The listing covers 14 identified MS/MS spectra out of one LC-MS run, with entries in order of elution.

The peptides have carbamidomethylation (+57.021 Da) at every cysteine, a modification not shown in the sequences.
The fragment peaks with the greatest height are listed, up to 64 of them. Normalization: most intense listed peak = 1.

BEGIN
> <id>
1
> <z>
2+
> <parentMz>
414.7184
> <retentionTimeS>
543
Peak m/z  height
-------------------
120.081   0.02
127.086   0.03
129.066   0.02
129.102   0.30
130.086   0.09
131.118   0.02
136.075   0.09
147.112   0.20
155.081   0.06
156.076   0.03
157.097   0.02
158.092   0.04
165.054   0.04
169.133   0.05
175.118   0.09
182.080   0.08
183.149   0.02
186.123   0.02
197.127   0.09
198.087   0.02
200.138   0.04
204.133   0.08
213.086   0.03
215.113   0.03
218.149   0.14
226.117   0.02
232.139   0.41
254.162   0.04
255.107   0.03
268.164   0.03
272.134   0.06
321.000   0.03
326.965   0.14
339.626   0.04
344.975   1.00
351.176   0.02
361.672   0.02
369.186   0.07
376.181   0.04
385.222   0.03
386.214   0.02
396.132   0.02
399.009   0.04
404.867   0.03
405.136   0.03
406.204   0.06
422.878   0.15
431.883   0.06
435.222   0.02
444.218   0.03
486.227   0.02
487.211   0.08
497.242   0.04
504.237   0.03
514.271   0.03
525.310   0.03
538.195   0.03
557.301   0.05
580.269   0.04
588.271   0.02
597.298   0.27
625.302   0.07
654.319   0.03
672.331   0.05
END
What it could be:
#1 RDLPDGR (99%)
Modified residues: none; Formula: C33H57N13O12; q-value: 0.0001; Order taken from the database: P4-D5
Annotation:
158.092,y1-NH3
175.118,y1
215.113,y2-NH3
232.139,y2
255.107,b2-NH3
272.134,b2
385.222,b3
406.204,p-NH3++
444.218,y4
557.301,y5
580.269,b5-NH3
597.298,b5
654.319,b6
672.331,y6
Apparently also in the isolation window: RPDQQLQGDGK (3+, m/z 414.55): y1 147.112, y2 204.133, b2 254.162, b3 369.186, y4 376.181, b4 497.242, y5 504.237, b5 625.302

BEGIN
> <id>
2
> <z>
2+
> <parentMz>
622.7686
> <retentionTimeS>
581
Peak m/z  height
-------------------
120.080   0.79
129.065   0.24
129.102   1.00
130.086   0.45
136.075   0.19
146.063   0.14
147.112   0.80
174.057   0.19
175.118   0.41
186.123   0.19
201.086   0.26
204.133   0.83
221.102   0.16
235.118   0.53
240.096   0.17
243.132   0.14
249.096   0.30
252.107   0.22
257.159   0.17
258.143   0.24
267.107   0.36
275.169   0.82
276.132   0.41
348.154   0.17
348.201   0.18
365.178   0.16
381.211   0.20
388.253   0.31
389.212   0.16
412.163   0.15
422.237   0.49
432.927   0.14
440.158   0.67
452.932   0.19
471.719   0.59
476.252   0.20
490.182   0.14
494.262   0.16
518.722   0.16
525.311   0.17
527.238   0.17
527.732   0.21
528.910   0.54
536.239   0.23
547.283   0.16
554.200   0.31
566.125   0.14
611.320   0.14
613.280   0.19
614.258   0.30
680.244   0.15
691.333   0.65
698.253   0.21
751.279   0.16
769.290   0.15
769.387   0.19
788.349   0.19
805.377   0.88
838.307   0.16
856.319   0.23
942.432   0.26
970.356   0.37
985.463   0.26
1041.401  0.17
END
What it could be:
#1 [Acetyl]-MEHNGSASNAGK (99%)
Modified residues: acetylation on the N-terminus; Formula: C48H77N17O20S; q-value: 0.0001; Order taken from the database: G5-S6
Annotation:
129.065,internal AG
129.102,y1-H2O
130.086,y1-NH3
146.063,a1
147.112,y1
174.057,b1
186.123,y2-H2O
204.133,y2
249.096,internal EH-H2O
252.107,internal HN
257.159,y3-H2O
258.143,y3-NH3
267.107,internal EH
275.169,y3
389.212,y4
412.163,a3
440.158,b3
471.719,y10++
527.238,y11-H2O++
527.732,y11-NH3++
536.239,y11++
547.283,y6
554.200,b4
614.258,p-NH3++
680.244,b6-H2O
691.333,y8
698.253,b6
751.279,b7-H2O
769.290,b7
788.349,y9-NH3
805.377,y9
838.307,b8-H2O
856.319,b8
942.432,y10
970.356,b9
1041.401,b10

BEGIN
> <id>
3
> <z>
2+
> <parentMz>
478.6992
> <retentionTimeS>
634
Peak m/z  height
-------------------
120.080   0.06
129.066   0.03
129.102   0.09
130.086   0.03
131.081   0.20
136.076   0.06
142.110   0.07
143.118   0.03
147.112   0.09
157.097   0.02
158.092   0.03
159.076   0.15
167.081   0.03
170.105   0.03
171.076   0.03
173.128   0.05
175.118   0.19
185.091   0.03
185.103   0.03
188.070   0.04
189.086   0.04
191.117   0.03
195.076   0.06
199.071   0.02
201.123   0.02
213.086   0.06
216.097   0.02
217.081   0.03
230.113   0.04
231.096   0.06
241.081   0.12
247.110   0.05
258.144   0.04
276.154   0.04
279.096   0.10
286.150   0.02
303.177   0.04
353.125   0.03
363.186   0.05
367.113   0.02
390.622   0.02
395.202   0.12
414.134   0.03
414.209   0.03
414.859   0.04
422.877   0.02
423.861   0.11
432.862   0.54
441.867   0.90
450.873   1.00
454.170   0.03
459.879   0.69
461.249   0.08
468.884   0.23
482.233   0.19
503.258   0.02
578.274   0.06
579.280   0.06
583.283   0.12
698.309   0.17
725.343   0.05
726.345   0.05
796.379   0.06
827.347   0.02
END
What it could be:
#1 EEDTSGYR (99%)
Modified residues: none; Formula: C38H57N11O18; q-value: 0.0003; Order taken from the database: G6-Y7
Annotation:
136.076,imm(Y)
158.092,y1-NH3
175.118,y1
231.096,a2
241.081,b2-H2O
395.202,y3
482.233,y4
583.283,y5
698.309,y6
827.347,y7

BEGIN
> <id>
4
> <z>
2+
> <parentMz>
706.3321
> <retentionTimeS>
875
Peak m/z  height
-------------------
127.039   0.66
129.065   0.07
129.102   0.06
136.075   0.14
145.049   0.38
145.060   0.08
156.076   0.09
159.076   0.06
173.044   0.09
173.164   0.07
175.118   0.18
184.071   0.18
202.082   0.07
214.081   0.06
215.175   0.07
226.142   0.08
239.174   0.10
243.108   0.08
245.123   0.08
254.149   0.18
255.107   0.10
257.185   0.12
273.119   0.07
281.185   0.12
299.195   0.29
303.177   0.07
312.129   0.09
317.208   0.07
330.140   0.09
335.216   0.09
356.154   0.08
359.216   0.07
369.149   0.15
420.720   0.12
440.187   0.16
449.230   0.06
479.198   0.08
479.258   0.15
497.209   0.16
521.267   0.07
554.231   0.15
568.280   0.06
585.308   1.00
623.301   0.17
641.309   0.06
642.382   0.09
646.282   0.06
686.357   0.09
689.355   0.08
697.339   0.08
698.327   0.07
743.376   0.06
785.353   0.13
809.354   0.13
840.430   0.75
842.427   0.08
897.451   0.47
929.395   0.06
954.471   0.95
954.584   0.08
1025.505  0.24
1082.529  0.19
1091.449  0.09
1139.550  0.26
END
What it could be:
#1 GSGAGGAGGPGTPGGAQR (99%)
Modified residues: none; Formula: C55H90N22O22; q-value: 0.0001; Order taken from the database: G1-S2, P13-A16
Annotation:
129.065,internal GA
145.060,b2
159.076,internal GT
175.118,y1
184.071,b3-H2O
202.082,b3
243.108,internal GAGG
245.123,a4
255.107,b4-H2O
273.119,b4
303.177,y2
312.129,b5-H2O
330.140,b5
369.149,b6-H2O
420.720,y9++
440.187,b7-H2O
449.230,y10++
497.209,b8-H2O
554.231,b9-H2O
568.280,y6-NH3
585.308,y6
686.357,y7
743.376,y8
809.354,b12-H2O
840.430,y9
897.451,y10
954.471,y11
1025.505,y12
1082.529,y13
1139.550,y14

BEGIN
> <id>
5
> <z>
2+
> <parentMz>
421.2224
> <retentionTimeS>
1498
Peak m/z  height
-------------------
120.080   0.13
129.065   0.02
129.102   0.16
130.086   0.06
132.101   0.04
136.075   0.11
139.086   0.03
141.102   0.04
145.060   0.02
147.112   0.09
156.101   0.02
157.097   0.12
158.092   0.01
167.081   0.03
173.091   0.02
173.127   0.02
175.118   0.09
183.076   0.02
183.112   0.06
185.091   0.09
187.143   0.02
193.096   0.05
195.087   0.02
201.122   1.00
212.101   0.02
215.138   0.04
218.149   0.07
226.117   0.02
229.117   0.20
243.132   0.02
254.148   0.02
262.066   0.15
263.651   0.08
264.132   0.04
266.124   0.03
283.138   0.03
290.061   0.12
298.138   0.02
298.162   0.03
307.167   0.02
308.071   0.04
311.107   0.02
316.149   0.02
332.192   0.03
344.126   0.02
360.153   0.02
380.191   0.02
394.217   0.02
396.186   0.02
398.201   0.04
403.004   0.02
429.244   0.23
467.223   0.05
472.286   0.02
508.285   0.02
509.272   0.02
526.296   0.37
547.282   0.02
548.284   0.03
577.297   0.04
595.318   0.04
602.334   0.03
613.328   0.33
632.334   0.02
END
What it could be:
#1 DLSPPNAK (99%)
Modified residues: none; Formula: C36H60N10O13; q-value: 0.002; Order taken from the database: D1-L2
Annotation:
129.102,y1-H2O
130.086,y1-NH3
147.112,y1
157.097,internal SP-CO
167.081,internal SP-H2O
185.091,internal SP
201.122,a2
212.101,internal PN
218.149,y2
229.117,b2
263.651,y5++
283.138,internal PNA
298.138,b3-H2O
298.162,y6-H2O++
307.167,y6++
316.149,b3
332.192,y3
380.191,internal PPNA
396.186,internal SPPN
429.244,y4
509.272,y5-NH3
526.296,y5
595.318,y6-H2O
613.328,y6

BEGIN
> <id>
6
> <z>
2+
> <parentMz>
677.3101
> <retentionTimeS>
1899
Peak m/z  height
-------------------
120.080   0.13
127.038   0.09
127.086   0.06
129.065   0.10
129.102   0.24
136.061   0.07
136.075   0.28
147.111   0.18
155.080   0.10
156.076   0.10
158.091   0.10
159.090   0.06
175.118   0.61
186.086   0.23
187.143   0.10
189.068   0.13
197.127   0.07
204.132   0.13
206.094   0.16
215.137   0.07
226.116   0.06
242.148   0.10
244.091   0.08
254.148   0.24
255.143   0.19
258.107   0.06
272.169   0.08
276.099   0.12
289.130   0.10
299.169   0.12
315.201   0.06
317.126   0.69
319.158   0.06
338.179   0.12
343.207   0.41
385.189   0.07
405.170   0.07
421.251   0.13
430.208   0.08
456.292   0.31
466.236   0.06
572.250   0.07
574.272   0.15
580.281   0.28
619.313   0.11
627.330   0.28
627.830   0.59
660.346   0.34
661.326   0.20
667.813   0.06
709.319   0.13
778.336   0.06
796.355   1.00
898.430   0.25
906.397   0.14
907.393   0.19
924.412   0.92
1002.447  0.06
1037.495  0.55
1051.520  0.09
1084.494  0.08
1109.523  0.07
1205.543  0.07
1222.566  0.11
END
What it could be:
#1 MGQLQSENQYR (99%)
Modified residues: none; Formula: C55H88N18O20S; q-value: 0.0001; Order taken from the database: none
Annotation:
136.075,imm(Y)
158.091,y1-NH3
175.118,y1
186.086,internal GQ
189.068,b2
242.148,internal QL
244.091,internal EN
289.130,a3
299.169,internal GQL
317.126,b3
338.179,y2
430.208,b4
466.236,y3
574.272,y9-H2O++
580.281,y4
709.319,y5
778.336,y6-H2O
796.355,y6
906.397,y7-H2O
907.393,y7-NH3
924.412,y7
1037.495,y8
1205.543,y10-NH3
1222.566,y10

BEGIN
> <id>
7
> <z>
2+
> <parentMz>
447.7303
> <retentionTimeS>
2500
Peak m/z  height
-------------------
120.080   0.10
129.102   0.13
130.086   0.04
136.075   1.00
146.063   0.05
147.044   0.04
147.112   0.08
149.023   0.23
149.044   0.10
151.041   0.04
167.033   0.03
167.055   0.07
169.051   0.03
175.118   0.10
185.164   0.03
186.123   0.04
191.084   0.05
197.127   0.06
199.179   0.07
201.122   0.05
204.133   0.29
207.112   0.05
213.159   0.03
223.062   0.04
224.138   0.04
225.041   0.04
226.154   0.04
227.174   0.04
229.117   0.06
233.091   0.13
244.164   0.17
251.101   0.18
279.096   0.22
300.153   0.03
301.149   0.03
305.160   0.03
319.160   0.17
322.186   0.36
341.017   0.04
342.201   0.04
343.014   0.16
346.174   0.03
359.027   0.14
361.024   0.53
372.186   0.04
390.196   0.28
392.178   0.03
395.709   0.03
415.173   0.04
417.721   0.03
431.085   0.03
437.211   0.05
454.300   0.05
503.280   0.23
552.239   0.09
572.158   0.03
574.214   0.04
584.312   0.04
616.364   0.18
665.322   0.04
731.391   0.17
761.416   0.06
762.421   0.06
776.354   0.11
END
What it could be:
#1 YDIIADGK (99%)
Modified residues: none; Formula: C40H63N9O14; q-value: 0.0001; Order taken from the database: none
Annotation:
129.102,y1-H2O
130.086,y1-NH3
136.075,imm(Y)
147.112,y1
186.123,y2-H2O
199.179,internal II-CO
201.122,internal DI-CO
204.133,y2
227.174,internal II
229.117,internal DI
251.101,a2
279.096,b2
300.153,internal IAD
301.149,y3-H2O
319.160,y3
342.201,internal DII
372.186,y4-H2O
390.196,y4
392.178,b3
503.280,y5
616.364,y6
731.391,y7

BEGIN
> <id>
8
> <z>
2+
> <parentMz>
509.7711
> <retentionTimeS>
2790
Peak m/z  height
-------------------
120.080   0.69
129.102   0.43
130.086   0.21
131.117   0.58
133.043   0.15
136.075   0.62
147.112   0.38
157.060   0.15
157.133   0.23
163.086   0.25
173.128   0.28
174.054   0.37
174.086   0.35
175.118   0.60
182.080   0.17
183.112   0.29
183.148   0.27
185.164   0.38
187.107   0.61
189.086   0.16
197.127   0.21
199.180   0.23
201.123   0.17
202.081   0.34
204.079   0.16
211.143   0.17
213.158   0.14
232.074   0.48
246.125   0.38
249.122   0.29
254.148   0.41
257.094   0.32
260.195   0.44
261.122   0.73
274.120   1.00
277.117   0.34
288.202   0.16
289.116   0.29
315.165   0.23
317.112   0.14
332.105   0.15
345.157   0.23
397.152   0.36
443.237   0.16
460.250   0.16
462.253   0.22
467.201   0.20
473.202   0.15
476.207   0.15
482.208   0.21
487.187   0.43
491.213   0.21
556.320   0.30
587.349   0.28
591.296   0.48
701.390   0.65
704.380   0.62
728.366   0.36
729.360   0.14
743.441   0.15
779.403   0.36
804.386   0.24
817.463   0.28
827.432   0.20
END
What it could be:
#1 NSLIESDLK (99%)
Modified residues: none; Formula: C43H75N11O17; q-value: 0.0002; Order taken from the database: N1-S2, S6-D7
Annotation:
129.102,y1-H2O
130.086,y1-NH3
147.112,y1
174.086,a2
202.081,b2
260.195,y2
315.165,b3
462.253,y4
591.296,y5
704.380,y6
817.463,y7

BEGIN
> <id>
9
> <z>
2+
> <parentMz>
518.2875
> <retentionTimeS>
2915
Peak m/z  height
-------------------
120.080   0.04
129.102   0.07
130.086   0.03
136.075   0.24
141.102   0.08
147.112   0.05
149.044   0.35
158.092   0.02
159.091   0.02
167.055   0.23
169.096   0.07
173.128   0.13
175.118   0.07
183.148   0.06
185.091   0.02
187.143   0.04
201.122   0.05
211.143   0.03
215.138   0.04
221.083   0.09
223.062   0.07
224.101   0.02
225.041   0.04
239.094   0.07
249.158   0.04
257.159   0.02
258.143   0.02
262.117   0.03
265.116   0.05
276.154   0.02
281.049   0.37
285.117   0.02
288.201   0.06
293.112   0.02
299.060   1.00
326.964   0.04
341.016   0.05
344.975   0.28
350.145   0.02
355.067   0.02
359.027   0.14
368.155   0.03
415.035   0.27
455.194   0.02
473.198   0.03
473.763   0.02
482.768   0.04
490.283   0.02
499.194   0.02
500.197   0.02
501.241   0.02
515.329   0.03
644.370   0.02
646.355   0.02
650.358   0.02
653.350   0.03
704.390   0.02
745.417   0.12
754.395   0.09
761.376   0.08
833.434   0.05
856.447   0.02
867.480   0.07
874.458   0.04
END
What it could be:
#1 APLTYTLEK (90%)
Modified residues: none; Formula: C48H78N10O15; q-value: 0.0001; Order taken from the database: T6-L7
Annotation:
129.102,y1-H2O
130.086,y1-NH3
136.075,imm(Y)
141.102,a2
147.112,y1
169.096,b2
258.143,y2-H2O
276.154,y2
473.763,y8-H2O++
482.768,y8++
490.283,y4
653.350,y5
754.395,y6
867.480,y7
Apparently also in the isolation window: YETELNLR (2+, m/z 519.26): y1 175.118, y2 288.201, b2 293.112, y4 515.329, y5 644.370, y6 745.417, y7 874.458

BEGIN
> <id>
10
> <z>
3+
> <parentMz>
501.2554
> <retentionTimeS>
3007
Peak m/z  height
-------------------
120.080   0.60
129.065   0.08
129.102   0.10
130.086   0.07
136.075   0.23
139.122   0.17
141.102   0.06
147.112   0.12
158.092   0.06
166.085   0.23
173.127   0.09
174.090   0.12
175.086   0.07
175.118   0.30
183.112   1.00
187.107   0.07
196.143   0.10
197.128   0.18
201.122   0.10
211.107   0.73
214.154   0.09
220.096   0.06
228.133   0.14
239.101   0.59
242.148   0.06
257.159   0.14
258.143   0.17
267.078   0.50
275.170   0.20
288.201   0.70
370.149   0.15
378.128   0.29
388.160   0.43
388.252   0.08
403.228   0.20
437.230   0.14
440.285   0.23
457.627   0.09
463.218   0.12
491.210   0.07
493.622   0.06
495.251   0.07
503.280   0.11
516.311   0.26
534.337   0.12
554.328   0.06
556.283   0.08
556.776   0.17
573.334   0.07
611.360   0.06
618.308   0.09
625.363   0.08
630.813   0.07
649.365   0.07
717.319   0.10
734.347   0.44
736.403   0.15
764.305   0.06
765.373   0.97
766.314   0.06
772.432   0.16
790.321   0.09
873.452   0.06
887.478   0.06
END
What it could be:
#1 QIMQGAHSDFIVR (99%)
Modified residues: none; Formula: C65H104N20O19S; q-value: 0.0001; Order taken from the database: Q1-I2, M3-A6, F10-V12
Annotation:
120.080,imm(F)
158.092,y1-NH3
175.118,y1
214.154,a2
242.148,b2
257.159,y2-NH3
437.230,y7++
495.251,p-H2O+++
534.337,y4
556.283,y10-H2O++
556.776,y10-NH3++
630.813,y11++
649.365,y5
736.403,y6
873.452,y7

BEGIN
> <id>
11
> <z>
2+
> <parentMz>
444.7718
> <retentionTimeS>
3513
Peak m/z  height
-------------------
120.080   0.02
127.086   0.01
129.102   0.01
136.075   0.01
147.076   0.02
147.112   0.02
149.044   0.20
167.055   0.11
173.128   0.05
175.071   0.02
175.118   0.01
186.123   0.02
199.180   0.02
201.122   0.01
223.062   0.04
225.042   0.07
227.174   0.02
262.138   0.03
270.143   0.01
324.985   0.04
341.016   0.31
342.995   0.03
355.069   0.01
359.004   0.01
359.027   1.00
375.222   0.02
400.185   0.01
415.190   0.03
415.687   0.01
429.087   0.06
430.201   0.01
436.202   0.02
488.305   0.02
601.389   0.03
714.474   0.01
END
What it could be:
#1 SSILLIDK (90%)
Modified residues: none; Formula: C40H73N9O13; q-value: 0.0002; Order taken from the database: none
Annotation:
129.102,y1-H2O
147.076,a2
147.112,y1
175.071,b2
262.138,y2
270.143,b3-H2O
375.222,y3
488.305,y4
601.389,y5
714.474,y6

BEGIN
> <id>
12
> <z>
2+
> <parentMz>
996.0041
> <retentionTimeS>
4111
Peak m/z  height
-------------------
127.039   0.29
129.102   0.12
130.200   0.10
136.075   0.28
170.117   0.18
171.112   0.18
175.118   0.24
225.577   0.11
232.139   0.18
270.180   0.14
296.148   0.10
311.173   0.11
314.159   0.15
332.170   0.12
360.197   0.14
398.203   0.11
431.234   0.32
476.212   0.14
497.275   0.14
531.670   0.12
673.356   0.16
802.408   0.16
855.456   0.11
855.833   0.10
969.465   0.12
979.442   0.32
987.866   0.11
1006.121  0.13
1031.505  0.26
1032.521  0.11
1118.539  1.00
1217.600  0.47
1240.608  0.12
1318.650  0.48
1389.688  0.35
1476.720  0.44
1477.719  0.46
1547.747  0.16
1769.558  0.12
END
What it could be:
#1 GLVSSASATVSTQELEAQGR (99%)
Modified residues: none; Formula: C81H139N25O33; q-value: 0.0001; Order taken from the database: G1-L2, A8-T9, T12-Q13, L15-E16
Annotation:
171.112,b2
175.118,y1
232.139,y2
270.180,b3
360.197,y3
431.234,y4
802.408,y7
855.456,b10-H2O
1031.505,y9
1118.539,y10
1217.600,y11
1318.650,b14
1389.688,y13
1476.720,y14
1477.719,y14 iso1
1547.747,y15

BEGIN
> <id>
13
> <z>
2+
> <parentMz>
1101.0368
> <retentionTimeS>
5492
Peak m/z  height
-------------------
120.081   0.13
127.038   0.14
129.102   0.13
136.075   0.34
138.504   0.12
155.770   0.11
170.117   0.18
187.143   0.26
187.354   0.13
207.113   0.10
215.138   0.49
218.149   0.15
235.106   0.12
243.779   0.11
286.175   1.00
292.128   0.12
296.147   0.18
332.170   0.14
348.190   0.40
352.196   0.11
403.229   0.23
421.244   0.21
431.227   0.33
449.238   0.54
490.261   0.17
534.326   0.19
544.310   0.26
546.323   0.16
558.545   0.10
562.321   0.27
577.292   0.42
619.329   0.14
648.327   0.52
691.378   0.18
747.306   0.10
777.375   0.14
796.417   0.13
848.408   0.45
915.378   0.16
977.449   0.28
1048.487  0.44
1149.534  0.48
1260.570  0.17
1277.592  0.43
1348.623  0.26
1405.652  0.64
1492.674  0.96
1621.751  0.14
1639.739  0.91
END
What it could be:
#1 TLAYLFSGAQTAEAEASSGGAAK (99%)
Modified residues: none; Formula: C95H149N25O35; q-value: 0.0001; Order taken from the database: T1-L2, G19-A21, A22-K23
Annotation:
120.081,imm(F)
129.102,y1-H2O
136.075,imm(Y)
187.143,a2
207.113,internal AY-CO
215.138,b2
218.149,y2
235.106,internal AY
286.175,b3
292.128,internal FSG
348.190,internal LAY
403.229,y5
421.244,a4
431.227,b4-H2O
449.238,b4
490.261,y6
534.326,a5
544.310,b5-H2O
562.321,b5
577.292,y7
648.327,y8
691.378,b6-H2O
777.375,y9
796.417,b7
848.408,y10
977.449,y11
1048.487,y12
1149.534,y13
1260.570,y14-NH3
1277.592,y14
1348.623,y15
1405.652,y16
1492.674,y17
1621.751,y18-H2O
1639.739,y18

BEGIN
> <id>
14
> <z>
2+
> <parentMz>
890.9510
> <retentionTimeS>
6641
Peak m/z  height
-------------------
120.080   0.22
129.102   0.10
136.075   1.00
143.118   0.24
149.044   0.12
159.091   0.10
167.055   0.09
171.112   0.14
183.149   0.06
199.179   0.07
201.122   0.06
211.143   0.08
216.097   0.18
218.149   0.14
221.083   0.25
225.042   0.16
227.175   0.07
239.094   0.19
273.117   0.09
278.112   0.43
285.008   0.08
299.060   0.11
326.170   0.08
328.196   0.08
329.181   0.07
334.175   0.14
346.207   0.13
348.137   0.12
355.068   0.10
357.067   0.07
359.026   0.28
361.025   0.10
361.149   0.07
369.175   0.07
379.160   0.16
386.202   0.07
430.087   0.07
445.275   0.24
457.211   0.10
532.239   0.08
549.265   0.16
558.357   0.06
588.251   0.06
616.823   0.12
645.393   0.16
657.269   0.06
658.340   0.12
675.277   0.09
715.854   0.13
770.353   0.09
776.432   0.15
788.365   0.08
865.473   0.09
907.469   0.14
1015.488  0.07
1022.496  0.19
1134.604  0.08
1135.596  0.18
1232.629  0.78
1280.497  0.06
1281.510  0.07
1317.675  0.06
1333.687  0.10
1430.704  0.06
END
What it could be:
#1 GIYNTPLDMMSIVQAK (99%)
Modified residues: none; Formula: C78H129N19O24S2; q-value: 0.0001; Order taken from the database: G1-I2, A15-K16
Annotation:
129.102,y1-H2O
136.075,imm(Y)
143.118,a2
171.112,b2
183.149,internal PL-CO
201.122,y2-NH3
211.143,internal PL
216.097,internal NT
218.149,y2
278.112,internal YN
326.170,internal PLD
328.196,y3-H2O
329.181,y3-NH3
334.175,b3
346.207,y3
361.149,internal YNT-H2O
379.160,internal YNT
445.275,y4
457.211,internal PLDM
532.239,b5-NH3
549.265,b5
558.357,y5
588.251,internal PLDMM
616.823,y11++
645.393,y6
658.340,y12-H2O++
675.277,internal PLDMMS
715.854,y13-NH3++
776.432,y7
907.469,y8
1022.496,y9
1135.596,y10
1232.629,y11
1333.687,y12
1430.704,y13-NH3

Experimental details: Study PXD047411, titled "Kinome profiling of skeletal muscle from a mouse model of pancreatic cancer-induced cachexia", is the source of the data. The biological source of the sample is Mus musculus. The study examines how pancreatic cancer-induced cachexia changes the active kinome of skeletal muscle. Mice received orthotopic pancreatic cancer cells or a sham surgery. Quadriceps muscle was collected when tumour-bearing mice showed cachexia and was profiled by kinase inhibitor bead enrichment and LC-MS/MS. Experimental condition: strain: C57BL/6J; material: quadriceps muscle; extract: multiplexed kinase inhibitor bead enrichment. Proteolytic enzyme: trypsin. The mass spectrometer used was Q Exactive HF, with HCD as the fragmentation method.